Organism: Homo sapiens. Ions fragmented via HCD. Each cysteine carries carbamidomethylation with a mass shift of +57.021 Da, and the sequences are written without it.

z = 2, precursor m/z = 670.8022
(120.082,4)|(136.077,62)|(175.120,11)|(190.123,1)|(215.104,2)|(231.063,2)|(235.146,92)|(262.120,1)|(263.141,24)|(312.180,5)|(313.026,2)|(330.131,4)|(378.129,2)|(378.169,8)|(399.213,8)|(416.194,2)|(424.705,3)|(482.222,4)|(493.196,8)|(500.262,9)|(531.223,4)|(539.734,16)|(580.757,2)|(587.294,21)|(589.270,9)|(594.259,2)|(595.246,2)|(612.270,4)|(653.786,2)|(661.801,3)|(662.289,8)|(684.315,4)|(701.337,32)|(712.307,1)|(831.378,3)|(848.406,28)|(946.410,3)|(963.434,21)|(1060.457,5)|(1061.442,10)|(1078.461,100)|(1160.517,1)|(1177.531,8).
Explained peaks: 175.120 is y1, 312.180 is y2, 399.213 is y3, 500.262 is y4, 587.294 is y5, 701.337 is y6, 848.406 is y7, 424.705 is y7^2, 963.434 is y8, 482.222 is y8^2, 1078.461 is y9, 539.734 is y9^2, 1177.531 is y10, 589.270 is y10^2, 263.141 is b2, 378.169 is b3, 493.196 is b4, 684.315 is y6-NH3, 831.378 is y7-NH3, 416.194 is y7-NH3^2, 946.410 is y8-NH3, 1060.457 is y9-H2O, 1061.442 is y9-NH3, 531.223 is y9-NH3^2, 580.757 is y10-NH3^2, 235.146 is a2, 661.801 is precursor-H2O^2, 662.289 is precursor-NH3^2, 215.104 is int VD, 231.063 is int DD, 262.120 is int FN, 330.131 is int VDD, 378.129 is int DDF, 120.082 is Imm-F, 136.077 is Imm-Y
Best candidate: YVDDFNSTSHR
Chance of being right: 0.99
Next best: none in contention
Formula: C57H81N17O21 | Precursor error: +7.9 ppm | Bond coverage: 10 of 10 | Source protein: Centrosomal protein 43 (CEP43, O95684) | Location: 337-347 | Observed mass: 1339.590 Da | Stretches of unproven order: none